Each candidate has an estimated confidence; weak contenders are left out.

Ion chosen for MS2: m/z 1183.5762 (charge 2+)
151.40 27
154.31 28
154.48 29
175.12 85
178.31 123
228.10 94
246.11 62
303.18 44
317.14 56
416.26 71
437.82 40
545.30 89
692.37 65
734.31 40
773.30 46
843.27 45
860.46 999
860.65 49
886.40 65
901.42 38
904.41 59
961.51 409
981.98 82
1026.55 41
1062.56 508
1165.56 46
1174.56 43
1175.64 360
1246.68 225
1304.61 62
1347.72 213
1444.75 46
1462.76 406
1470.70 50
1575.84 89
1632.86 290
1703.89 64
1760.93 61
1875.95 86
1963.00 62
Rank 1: SSAASSN[Deamidated]GAGIDTALTTPAFELQR (99%)
Modifications: deamidation on N7
Monoisotopic mass: 2365.1397 Da
Error: -0.8 ppm
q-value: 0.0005
Residues whose order the peaks leave open: S1-A3, P18-A19
Explained peaks:
175.12  y(1)
228.10  b(3)-18
246.11  b(3)
303.18  y(2)
317.14  b(4)
416.26  y(3)
545.30  y(4)
692.37  y(5)
734.31  b(9)
773.30  b(10)-18
860.46  y(7)
886.40  b(11)-18
904.41  b(11)
961.51  y(8)
981.98  y(19)^2
1062.56  y(9)
1174.56  p-18^2
1175.64  y(10)
1246.68  y(11)
1304.61  b(15)
1347.72  y(12)
1444.75  y(13)-18
1462.76  y(13)
1575.84  y(14)
1632.86  y(15)
1703.89  y(16)
1760.93  y(17)
1875.95  y(18)
1963.00  y(19)

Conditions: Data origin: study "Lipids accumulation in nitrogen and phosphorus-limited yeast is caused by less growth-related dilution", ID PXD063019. Species in the dataset: Yarrowia lipolytica and Rhodotorula toruloides. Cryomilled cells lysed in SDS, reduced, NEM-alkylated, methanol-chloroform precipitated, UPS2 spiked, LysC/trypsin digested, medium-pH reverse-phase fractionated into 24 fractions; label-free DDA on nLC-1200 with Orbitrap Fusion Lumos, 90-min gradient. Conditions of this sample: strain: IFO0880; material: cells; method: label-free data-dependent acquisition, Orbitrap Fusion Lumos. Proteolysis: trypsin. Fragmentation: HCD.